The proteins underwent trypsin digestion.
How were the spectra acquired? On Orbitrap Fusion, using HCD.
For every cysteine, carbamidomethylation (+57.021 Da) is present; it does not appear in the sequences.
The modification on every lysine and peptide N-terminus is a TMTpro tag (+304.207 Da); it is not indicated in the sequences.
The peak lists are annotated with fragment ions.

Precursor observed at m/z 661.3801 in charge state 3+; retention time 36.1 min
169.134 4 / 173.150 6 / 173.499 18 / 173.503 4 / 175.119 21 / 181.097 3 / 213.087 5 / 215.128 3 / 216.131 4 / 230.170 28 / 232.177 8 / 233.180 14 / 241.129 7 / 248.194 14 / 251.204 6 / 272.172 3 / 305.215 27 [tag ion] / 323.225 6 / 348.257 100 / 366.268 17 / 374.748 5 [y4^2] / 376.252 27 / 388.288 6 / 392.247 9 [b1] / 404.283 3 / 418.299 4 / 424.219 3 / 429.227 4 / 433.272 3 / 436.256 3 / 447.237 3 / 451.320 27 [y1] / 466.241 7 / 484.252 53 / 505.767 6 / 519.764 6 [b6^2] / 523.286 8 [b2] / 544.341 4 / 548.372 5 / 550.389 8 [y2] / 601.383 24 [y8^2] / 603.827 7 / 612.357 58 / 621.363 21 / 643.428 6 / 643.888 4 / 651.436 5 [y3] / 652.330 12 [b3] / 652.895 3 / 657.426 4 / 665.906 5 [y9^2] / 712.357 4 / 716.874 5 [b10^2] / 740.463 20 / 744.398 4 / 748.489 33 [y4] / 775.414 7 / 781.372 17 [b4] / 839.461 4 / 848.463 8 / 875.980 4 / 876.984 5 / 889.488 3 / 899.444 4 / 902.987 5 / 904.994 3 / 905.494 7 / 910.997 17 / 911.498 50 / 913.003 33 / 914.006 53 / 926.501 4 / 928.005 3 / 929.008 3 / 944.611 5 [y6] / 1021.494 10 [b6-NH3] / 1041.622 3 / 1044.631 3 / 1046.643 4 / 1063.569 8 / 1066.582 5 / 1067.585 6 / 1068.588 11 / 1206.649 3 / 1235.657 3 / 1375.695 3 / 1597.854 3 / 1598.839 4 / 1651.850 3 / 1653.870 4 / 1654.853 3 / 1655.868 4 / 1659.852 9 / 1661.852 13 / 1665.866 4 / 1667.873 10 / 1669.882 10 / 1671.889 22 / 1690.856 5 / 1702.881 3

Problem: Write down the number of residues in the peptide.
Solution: Peptide length = 12 residues.

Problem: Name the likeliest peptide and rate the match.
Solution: SMEETRPVPTVK
Estimated confidence: almost certain, 99%

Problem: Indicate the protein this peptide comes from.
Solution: Zinc finger ZZ-type and EF-hand domain containing 1 (Zzef1, D3ZG78), residues 1538 to 1549; number of other genes with the same peptide: 1.

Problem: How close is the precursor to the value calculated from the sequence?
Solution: Theoretical m/z = 661.3794, thus error = +1.1 ppm.